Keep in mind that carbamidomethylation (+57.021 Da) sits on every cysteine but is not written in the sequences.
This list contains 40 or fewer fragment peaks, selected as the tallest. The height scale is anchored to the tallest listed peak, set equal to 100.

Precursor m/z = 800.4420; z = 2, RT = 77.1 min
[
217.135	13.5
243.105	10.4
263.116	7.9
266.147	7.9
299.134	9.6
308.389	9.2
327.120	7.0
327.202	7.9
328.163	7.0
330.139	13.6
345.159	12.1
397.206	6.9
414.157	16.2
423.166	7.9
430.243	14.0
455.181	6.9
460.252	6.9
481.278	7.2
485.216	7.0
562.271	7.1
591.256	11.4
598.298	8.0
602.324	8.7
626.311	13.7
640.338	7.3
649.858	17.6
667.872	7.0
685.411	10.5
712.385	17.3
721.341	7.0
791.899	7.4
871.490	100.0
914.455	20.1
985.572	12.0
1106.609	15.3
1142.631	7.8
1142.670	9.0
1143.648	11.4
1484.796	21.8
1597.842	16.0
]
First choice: GGVMIGTIPNSDVIVK
Confidence: weak, 60%
Not ruled out: none found
Fragment ions: 299.13 = internal PNS; 345.16 = b4; 598.30 = b7-H2O; 626.31 = internal PNSDVI; 871.49 = y8; 1142.63 = y11

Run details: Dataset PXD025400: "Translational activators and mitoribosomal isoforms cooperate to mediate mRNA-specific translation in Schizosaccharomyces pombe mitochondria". Organism of origin: Schizosaccharomyces pombe 927. Experimental condition: material: mitochondria; extract: anti-cMyc immunoprecipitate. Protease for the digest: trypsin. Tandem mass spectra were obtained on timsTOF Pro.